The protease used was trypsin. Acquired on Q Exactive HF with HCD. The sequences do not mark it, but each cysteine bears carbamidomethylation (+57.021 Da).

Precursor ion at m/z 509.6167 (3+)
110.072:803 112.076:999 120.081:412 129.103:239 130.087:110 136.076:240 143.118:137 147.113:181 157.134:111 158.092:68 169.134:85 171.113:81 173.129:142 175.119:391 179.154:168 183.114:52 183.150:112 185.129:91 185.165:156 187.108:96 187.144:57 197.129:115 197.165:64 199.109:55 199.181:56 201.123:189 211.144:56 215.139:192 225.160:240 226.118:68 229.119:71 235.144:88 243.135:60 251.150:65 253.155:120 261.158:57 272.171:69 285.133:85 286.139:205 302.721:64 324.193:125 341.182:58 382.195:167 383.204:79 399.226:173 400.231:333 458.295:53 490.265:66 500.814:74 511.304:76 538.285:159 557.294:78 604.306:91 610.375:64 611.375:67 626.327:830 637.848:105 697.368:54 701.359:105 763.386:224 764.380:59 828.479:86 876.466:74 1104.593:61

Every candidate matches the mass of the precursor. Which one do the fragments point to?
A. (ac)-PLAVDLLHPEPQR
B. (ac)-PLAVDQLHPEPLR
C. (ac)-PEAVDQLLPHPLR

A = (ac)-PLAVDLLHPEPQR. Match counts for b and y ions: 10 for A, 6 for B and 1 for C.

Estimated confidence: 0.99
Peak annotations: 112.076 -> a1, 626.327 -> y5, 110.072 -> immonium H, 175.119 -> y1, 400.231 -> y3, 225.160 -> a2, 763.386 -> y6, 286.139 -> AVD internal, 201.123 -> DL-CO internal, 399.226 -> LAVD internal, 382.195 -> y6++, 538.285 -> b5, 143.118 -> AV-CO internal, 324.193 -> b3, 253.155 -> b2, 157.134 -> LA-CO internal, 637.848 -> y11++, 185.129 -> LA internal, 235.144 -> b2-H2O, 171.113 -> AV internal, 383.204 -> y3-NH3, 876.466 -> y7, 229.119 -> DL internal, 226.118 -> PQ internal, 158.092 -> y1-NH3, 251.150 -> LH internal